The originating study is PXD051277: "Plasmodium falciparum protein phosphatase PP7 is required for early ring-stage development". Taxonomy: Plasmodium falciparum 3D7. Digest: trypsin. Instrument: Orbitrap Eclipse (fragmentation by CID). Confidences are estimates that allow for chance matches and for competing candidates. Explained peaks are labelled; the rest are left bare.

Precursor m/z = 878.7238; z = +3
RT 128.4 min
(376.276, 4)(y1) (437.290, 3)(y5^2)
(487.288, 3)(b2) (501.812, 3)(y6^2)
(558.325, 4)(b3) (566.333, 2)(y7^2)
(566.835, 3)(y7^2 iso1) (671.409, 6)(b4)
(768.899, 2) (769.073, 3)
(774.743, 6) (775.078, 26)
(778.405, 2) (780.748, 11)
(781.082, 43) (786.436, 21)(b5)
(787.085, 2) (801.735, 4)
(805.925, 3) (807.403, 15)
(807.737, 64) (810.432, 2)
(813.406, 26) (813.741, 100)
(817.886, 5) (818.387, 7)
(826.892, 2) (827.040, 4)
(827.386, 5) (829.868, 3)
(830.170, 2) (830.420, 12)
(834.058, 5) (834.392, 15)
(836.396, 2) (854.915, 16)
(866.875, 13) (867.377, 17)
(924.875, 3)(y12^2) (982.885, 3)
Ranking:
- (tmt)-WAAIDS(ph)S(ph)SS(ph)EEEERVIK(tmt)	long shot
- (tmt)-WAAIDS(ph)S(ph)S(ph)SEEEERVIK(tmt)	long shot
- (tmt)-WAAIDS(ph)SS(ph)S(ph)EEEERVIK(tmt)	long shot
- (tmt)-WAAIDSS(ph)S(ph)S(ph)EEEERVIK(tmt)	long shot
These differ only in where the modification sits.
Protein's organism: Plasmodium falciparum
Neutral mass: 2633.150 Da